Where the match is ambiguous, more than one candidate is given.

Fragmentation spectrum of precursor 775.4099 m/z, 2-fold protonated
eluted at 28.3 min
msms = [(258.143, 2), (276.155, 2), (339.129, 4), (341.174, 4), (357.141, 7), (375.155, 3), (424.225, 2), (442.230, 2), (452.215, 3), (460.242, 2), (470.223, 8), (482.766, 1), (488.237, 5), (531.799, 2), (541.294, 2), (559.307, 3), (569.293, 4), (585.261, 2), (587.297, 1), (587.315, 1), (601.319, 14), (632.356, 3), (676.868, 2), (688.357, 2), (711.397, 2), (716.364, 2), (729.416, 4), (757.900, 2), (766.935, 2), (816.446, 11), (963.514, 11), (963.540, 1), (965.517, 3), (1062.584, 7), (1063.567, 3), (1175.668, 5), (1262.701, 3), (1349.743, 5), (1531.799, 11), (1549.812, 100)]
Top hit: EASSIVFSKPEVEK (confidence 0.99)
Mods: none | Precursor error: +1.1 ppm | Intensity explained: 81% | Bonds covered: 9 of 13 | Protein match: Cytochrome c2 (CCNA_03030, A0A0H3CC26) | Protein positions: 25-38 | Organism: Caulobacter vibrioides | Order taken from the database: E1-A2, P10-V12, E13-K14
What each peak is: y2-18 258.143, y2 276.155, b4-18 357.141, b4 375.155, int(SKPE) 442.230, a5 460.242, b5-18 470.223, b5 488.237, y9^2+ 531.799, a6 559.307, b6-18 569.293, b6 587.297, y5 601.319, y6-18 711.397, b7-18 716.364, y6 729.416, y7 816.446, y8 963.514, y9 1062.584, y10 1175.668, y11 1262.701, y12 1349.743, p 1549.812

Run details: Sample organism: Caulobacter vibrioides NA1000. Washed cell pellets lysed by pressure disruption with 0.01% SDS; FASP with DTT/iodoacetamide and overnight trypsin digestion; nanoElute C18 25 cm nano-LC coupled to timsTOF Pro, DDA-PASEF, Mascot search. Sample conditions: strain: NA1000; material: whole cells. Proteolysis was carried out with trypsin. Acquisition was done on timsTOF Pro.